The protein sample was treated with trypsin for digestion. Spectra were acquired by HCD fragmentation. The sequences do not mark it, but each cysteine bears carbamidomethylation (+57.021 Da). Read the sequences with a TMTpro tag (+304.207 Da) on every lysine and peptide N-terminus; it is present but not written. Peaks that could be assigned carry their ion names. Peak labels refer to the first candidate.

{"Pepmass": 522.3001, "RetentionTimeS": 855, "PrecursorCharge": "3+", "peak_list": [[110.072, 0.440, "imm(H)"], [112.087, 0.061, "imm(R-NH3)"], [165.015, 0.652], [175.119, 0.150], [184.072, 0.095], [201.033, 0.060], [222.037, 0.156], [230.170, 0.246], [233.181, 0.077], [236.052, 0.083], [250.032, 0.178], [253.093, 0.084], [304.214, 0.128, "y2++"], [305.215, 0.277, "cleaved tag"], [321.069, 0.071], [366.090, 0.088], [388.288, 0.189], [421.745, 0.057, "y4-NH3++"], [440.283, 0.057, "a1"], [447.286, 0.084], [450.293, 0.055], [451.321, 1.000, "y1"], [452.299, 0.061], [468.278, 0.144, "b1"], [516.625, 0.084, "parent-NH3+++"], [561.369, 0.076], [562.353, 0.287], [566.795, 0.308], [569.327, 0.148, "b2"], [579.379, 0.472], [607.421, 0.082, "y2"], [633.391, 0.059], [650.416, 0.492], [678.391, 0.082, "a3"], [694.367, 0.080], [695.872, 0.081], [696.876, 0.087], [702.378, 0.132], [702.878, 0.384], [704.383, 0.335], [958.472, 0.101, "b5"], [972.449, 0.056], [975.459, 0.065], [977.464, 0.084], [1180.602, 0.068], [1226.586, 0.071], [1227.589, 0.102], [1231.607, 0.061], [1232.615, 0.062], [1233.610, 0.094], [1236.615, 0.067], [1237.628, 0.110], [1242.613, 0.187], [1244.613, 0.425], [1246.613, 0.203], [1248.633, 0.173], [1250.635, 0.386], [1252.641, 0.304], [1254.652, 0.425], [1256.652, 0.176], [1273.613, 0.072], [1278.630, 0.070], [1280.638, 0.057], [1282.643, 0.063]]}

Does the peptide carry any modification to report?
Nope.

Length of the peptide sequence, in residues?
A total of 7 residues.

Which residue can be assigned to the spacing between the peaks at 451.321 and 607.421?
The observed gap, 156.100, agrees with the residue mass of arginine (R), 156.101.

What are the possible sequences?
YTHHDRK
Posterior probability: 0.85
Other possibilities: n/a

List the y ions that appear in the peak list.
y1 and y2.

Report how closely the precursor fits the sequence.
Since the calculated m/z is 522.2995, the error works out to +1.1 ppm.